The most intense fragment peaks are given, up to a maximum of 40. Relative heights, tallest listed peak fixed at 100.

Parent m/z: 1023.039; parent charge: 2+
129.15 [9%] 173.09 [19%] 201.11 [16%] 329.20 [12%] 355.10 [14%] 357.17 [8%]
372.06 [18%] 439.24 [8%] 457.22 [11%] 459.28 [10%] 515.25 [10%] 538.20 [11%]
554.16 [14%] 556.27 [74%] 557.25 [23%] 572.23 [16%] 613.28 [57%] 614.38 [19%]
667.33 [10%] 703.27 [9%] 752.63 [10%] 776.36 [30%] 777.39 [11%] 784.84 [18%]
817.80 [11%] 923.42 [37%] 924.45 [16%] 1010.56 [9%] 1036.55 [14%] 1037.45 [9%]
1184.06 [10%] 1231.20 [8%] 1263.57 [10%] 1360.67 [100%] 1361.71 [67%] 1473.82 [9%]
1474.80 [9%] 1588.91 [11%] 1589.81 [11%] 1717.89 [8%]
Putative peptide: SLQGADLPNLLFYGPPGTGK (secure)
Modifications: none
Chemical formula: C94H145N23O28
Calculated mass: 2044.0629 Da
Bond coverage: 12 of 19
Protein match: Replication factor C subunit 4 (rfc4.L, Q76LD2)
Position in protein: 64-83
Taxon: Xenopus laevis
Measured neutral mass: 2044.063 Da
Order not fixed by the main ion series: S1-L2, G4-A5, N9-L10, P16-K20
Fragment matches:
129.15 [9%] [y1-H2O+] 173.09 [19%] [a2+] 201.11 [16%] [b2+] 329.20 [12%] [b3+] 355.10 [14%] [n/a] 357.17 [8%] [n/a]
372.06 [18%] [n/a] 439.24 [8%] [b5-H2O+] 457.22 [11%] [b5+] 459.28 [10%] [y5+] 515.25 [10%] [n/a] 538.20 [11%] [y6-H2O+]
554.16 [14%] [b6-H2O+] 556.27 [74%] [y6+] 557.25 [23%] [y6+ isotope] 572.23 [16%] [b6+] 613.28 [57%] [y7+] 614.38 [19%] [y7+ isotope]
667.33 [10%] [b7-H2O+] 703.27 [9%] [n/a] 752.63 [10%] [n/a] 776.36 [30%] [y8+] 777.39 [11%] [y8+ isotope] 784.84 [18%] [n/a]
817.80 [11%] [n/a] 923.42 [37%] [y9+] 924.45 [16%] [y9+ isotope] 1010.56 [9%] [n/a] 1036.55 [14%] [y10+] 1037.45 [9%] [y10+ isotope]
1184.06 [10%] [n/a] 1231.20 [8%] [n/a] 1263.57 [10%] [y12+] 1360.67 [100%] [y13+] 1361.71 [67%] [y13+ isotope] 1473.82 [9%] [y14+]
1474.80 [9%] [y14+ isotope] 1588.91 [11%] [y15+] 1589.81 [11%] [y15+ isotope] 1717.89 [8%] [n/a]

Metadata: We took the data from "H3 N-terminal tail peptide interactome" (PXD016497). Sample from Xenopus laevis. The sample: material: egg extract; extract: biotinylated H3.3 N-terminal tail peptide pull-down, streptavidin beads. The sample was digested using trypsin. Instrument = Orbitrap Fusion; fragmentation = HCD. Fragment tolerance: 0.5 m/z.